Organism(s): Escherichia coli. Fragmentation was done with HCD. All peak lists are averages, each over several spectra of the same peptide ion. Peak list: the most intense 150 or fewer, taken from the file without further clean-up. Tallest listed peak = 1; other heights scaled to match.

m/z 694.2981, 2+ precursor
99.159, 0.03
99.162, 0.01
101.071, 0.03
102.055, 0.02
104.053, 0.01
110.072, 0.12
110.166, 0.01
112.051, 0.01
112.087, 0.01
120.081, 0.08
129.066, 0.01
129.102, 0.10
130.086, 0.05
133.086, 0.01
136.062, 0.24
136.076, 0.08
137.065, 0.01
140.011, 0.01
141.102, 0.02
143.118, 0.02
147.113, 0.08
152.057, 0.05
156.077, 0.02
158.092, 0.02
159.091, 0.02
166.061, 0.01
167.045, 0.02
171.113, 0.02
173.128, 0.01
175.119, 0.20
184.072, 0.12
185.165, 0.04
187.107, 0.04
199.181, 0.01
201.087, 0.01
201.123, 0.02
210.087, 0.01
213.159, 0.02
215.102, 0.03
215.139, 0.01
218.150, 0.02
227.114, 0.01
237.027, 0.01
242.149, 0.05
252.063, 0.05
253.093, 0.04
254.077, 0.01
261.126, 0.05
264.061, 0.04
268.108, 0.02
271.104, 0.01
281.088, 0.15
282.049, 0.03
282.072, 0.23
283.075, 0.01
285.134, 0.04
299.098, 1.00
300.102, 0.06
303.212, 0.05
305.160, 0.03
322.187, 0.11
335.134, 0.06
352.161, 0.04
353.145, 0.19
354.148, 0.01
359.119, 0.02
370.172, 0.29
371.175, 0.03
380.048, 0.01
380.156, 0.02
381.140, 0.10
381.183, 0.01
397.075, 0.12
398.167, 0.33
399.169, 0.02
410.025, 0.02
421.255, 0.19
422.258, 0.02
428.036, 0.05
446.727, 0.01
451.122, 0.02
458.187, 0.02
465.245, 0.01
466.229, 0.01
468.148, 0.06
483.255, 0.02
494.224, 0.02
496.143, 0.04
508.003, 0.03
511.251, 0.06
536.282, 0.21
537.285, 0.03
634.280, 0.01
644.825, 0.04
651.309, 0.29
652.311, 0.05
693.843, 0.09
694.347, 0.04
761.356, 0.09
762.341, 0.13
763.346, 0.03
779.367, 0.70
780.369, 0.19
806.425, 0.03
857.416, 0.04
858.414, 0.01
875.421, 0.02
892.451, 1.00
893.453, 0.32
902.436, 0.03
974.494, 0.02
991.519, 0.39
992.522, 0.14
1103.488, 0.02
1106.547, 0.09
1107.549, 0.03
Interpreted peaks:
y1 +R: 175.12
y2 +F: 322.19
y3 +V: 421.26
y4 +D: 536.28
y5 +D: 651.31
y6 +Q: 779.37
y7 +I: 892.45
y7^2: 446.73
y8 +V: 991.52
y9 +D: 1106.55
b2 +S[Phospho]N: 282.05
b3 +D: 397.08
b4 +V: 496.14
y1-NH3: 158.09
y2-NH3: 305.16
y5-NH3: 634.28
y6-H2O: 761.36
y6-NH3: 762.34
y6-H2O^2: 381.18
y7-NH3: 875.42
y8-NH3: 974.49
b2-H3PO4: 184.07
b3-H3PO4: 299.10
b3-NH3: 380.05
b4-H3PO4: 398.17
b5-H3PO4: 511.25
a1: 140.01
a4: 468.15
int VI-CO: 185.17
int DV-CO: 187.11
int VI: 213.16
int DV: 215.10
int IQ: 242.15
int QDD: 359.12
int QDDV: 458.19
Imm-Q: 101.07
Imm-R-NH3: 112.09
Imm-F: 120.08
b3-H3PO4+i: 300.10
b4-H3PO4+i: 399.17
y3+i: 422.26
y4+i: 537.29
y5+i: 652.31
y6-NH3+i: 763.35
y6+i: 780.37
y7+i: 893.45
y8+i: 992.52
y9+i: 1107.55
Likeliest peptide: S[Phospho]NDVIQDDVFR
Conf.: 0.99
Mods: phosphorylation on S1 | Formula: C55H87N16O24P | Matched intensity: 68% | Bond coverage: 9 of 10 | Taxon: Escherichia coli